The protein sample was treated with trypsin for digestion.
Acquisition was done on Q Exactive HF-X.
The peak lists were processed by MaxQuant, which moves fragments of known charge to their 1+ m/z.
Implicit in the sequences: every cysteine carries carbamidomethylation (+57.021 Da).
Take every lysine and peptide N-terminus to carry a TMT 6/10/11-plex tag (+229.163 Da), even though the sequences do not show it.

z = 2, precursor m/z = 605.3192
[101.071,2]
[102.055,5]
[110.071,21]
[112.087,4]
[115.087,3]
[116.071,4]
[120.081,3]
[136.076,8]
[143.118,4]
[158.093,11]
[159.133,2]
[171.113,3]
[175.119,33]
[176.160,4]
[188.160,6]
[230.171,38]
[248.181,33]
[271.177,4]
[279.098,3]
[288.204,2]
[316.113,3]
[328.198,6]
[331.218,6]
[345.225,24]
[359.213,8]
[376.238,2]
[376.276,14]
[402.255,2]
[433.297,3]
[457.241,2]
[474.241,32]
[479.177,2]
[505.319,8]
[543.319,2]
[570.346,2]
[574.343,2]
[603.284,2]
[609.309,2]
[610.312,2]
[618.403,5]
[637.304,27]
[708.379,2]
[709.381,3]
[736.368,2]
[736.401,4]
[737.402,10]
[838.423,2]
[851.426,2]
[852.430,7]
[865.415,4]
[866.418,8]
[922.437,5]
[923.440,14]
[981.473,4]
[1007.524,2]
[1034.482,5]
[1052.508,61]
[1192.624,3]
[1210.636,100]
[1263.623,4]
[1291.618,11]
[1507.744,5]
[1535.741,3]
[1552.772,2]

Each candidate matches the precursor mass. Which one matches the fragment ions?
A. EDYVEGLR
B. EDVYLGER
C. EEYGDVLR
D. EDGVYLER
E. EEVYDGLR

A, that is, EDYVEGLR. Matched b and y ions stand at 11 for A, 6 for B, 5 for C, 5 for D and 7 for E.

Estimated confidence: confident, 99%
Marked peaks: imm. E 102.055, imm. R-NH3 112.087, imm. Y 136.076, y1-NH3+ 158.093, y1+ 175.119, whole tag 230.171, y2-NH3+ 271.177, y2+ 288.204, y3-NH3+ 328.198, a1+ 331.218, y3+ 345.225, b1+ 359.213, y4-NH3+ 457.241, b2+ 474.241, a3+ 609.309, b3+ 637.304, a4+ 708.379, b4+ 736.368, y6+ 736.401, y7+ 851.426, b5+ 865.415, b6+ 922.437